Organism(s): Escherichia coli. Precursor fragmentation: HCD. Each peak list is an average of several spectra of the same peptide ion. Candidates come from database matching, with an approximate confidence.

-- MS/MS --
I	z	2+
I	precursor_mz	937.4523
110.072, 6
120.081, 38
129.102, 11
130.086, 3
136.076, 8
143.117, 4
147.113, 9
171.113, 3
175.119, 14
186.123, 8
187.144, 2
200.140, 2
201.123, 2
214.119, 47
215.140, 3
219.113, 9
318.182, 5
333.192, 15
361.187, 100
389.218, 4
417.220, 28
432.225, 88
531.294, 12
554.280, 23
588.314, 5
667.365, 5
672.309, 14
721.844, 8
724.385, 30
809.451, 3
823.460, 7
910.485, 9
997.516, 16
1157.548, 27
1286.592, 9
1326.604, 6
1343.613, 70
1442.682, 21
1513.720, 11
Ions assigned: y1 +R = 175.12; y4 +GAN = 417.22; y5 +H = 554.28; y6 +L = 667.37; y7 +G = 724.39; y8 +V = 823.46; y9 +S = 910.49; y10 +S = 997.52; y11 +C(+57.02) = 1157.55; y12 +E = 1286.59; y13 +G = 1343.61; y13++ = 672.31; y14 +V = 1442.68; y14++ = 721.84; y15 +A = 1513.72; b2 +(+43.01)-GL = 214.12; b3 +F = 361.19; b4 +A = 432.23; b5 +V = 531.29; b6 +G = 588.31; a2 = 186.12; a3 = 333.19; internal AV-CO = 143.12; internal AV = 171.11; internal FA = 219.11; internal FAV = 318.18; imm. H = 110.07; imm. F = 120.08
What it could be:
1) (+43.01)-GLFAVGEC(+57.02)SSVGLHGANR (confidence 99%)
PTMs: carbamylation on the N-terminus and carbamidomethylation on C8
Elemental formula: C78H124N26O26S
Cleavages seen: 14 of 17
Organism: Escherichia coli